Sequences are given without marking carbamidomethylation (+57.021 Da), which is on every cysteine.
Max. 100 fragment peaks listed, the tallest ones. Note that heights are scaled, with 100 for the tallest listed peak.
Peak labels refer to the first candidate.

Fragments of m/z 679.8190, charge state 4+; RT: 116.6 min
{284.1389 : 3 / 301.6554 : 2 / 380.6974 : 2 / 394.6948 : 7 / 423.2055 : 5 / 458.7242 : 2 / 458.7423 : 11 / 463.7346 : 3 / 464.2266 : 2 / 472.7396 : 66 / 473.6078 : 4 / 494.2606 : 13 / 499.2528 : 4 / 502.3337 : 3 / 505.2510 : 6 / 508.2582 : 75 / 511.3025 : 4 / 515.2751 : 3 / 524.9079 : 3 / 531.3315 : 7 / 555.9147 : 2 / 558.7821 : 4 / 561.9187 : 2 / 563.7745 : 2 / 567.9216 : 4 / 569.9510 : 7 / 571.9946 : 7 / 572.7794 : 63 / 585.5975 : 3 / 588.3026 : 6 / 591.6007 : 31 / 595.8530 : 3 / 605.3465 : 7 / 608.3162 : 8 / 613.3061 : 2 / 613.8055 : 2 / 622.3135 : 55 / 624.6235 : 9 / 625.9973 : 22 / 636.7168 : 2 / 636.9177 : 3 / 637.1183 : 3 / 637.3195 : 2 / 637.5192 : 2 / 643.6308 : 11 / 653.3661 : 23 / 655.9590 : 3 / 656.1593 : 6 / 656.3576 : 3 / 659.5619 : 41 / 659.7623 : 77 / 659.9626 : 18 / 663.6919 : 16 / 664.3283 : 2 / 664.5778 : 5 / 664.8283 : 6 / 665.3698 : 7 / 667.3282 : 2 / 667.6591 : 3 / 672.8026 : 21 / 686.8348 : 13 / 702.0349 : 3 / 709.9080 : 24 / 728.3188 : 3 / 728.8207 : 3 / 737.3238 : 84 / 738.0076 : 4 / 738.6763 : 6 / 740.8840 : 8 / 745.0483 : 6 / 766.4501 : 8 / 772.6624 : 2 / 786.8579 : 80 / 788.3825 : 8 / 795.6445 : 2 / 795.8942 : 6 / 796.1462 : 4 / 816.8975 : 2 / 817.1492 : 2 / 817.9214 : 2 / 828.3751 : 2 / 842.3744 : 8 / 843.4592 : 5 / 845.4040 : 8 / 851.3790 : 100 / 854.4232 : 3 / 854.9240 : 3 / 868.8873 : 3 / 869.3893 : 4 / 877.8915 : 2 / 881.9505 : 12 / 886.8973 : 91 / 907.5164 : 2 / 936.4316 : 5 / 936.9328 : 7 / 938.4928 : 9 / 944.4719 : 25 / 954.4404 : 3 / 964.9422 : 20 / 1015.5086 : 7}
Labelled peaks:
y4	502.33
y11^2	672.80
y12^2 +E	737.32
y13^2 +V	786.86
y13^3	524.91
y14^2 +E	851.38
y14^3	567.92
y15^2 +A	886.90
y15^3	591.60
y16^2 +V	936.43
y16^3	624.62
y17^2 +G	964.94
y17^3	643.63
y19^3 +PW	738.01
b4	505.25
b5^2 +P	301.66
b6 +W	788.38
b6^2	394.69
b7 +G	845.40
b7^2	423.21
b8 +V	944.47
b8^2	472.74
b9 +A	1015.51
b9^2	508.26
b10^2 +E	572.78
b11^2 +V	622.31
b12^2 +E	686.83
b15^2 +N(-17.03)GE	828.38
b20^3	772.66
y12-18^2	728.32
y14-18^2	842.37
y15-18^2	877.89
b8-18^2	463.73
b8-17^2	464.23
b9-18^2	499.25
b10-18^2	563.77
b11-18^2	613.31
b11-17^2	613.81
internal PW	284.14
y12-18^2 iso1	728.82
y16^2 iso1	936.93
Putative IDs:
1. GRQYPWGVAEVEN(-17.03)GEHCDFTILR, probability 0.65

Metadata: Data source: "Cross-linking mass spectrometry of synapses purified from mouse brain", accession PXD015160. organism=Mus musculus. Conditions of this sample: material: hippocampal synaptosomes; treatment: DSSO cross-linking. The digesting enzyme was trypsin. Instrument used: LTQ Orbitrap. Fragmentation used: CID.